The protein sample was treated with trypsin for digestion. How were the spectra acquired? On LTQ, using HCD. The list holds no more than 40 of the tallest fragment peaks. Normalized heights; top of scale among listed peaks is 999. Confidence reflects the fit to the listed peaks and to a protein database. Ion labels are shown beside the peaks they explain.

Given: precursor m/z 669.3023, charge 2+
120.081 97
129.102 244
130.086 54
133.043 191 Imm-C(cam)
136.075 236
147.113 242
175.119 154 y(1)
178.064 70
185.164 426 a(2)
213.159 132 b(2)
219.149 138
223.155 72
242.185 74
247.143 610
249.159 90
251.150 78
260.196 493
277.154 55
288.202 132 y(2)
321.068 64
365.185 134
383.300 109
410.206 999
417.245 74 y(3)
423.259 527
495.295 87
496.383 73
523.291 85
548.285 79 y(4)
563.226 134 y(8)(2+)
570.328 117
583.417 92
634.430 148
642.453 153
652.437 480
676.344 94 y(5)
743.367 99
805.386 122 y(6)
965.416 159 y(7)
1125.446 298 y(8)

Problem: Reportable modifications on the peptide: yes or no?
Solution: Yes. On the peptide: carbamidomethylation on C3 and carbamidomethylation on C4.

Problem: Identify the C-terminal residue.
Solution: Arginine, written R.

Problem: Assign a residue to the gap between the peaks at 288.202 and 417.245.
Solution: The two peaks differ by 129.043; this matches glutamate (E), residue mass 129.043.

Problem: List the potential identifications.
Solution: LVC[+57.0215]C[+57.0215]EQMEIR, probability 0.99

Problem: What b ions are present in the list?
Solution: b2.

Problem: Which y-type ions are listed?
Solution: y1, y2, y3, y4, y5, y6, y7 and y8.

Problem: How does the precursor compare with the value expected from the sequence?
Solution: The error is -2.8 ppm relative to the theoretical m/z of 669.3042.